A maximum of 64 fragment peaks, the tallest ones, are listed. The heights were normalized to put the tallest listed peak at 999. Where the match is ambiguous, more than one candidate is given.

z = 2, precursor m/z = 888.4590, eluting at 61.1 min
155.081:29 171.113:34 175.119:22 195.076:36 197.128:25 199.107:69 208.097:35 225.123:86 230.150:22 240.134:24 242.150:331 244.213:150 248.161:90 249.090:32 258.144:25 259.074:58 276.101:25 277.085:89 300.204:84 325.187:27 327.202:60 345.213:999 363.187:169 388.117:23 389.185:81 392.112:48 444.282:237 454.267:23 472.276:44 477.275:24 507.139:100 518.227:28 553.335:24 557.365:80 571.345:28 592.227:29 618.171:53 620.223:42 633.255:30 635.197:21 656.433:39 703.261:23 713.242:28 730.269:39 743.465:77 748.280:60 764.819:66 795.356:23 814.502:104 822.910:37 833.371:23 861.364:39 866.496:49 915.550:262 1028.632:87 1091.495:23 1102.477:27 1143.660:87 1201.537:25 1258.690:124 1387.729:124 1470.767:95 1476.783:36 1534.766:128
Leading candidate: LQM[Oxidation]EDDITASVIVPTK (secure)
Precursor mass error: +0.7 ppm
Cleavages seen: 13 of 15
Observed mass: 1774.903 Da
Peaks accounted for: y3+ (345.213), b2+ (242.150), y9+ (915.550), y4+ (444.282), y14+ (1534.766), y12+ (1258.690), y13+ (1387.729), y8+ (814.502), int M[Oxidation]EDD (507.139), y14-CH4SO+ (1470.767), y2+ (248.161), int M[Oxidation]E (277.085), y11+ (1143.660), y10+ (1028.632), b2-NH3+ (225.123), b3+ (389.185), y5+ (557.365), y7+ (743.465), int PT (199.107), y3-H2O+ (327.202), b6+ (748.280), int M[Oxidation]E-H2O (259.074), int M[Oxidation]ED (392.112), b6-H2O+ (730.269), y6+ (656.433), b7+ (861.364), y15-H2O++ (822.910), int PT-CO (171.113), int M[Oxidation]E-CO (249.090), b5+ (633.255), b4+ (518.227), b10-H2O+ (1102.477), b3-CH4SO+ (325.187), int QM[Oxidation] (276.101), b11-H2O+ (1201.537), int ASV (258.144), int VP (197.128), int ASV-H2O (240.134), a7+ (833.371), y2-H2O+ (230.150)

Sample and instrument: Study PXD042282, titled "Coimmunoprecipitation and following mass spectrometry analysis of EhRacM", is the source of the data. Source organism: Entamoeba histolytica HM-1:IMSS. Sample conditions: strain: HM-1:IMSS; material: trophozoites; genotype: empty vector (pEhEx-HA mock); treatment: DSP crosslinking; medium: BIS medium; extract: anti-HA co-immunoprecipitation eluate. The sample was digested using trypsin. Note that the instrument was Orbitrap Fusion Lumos.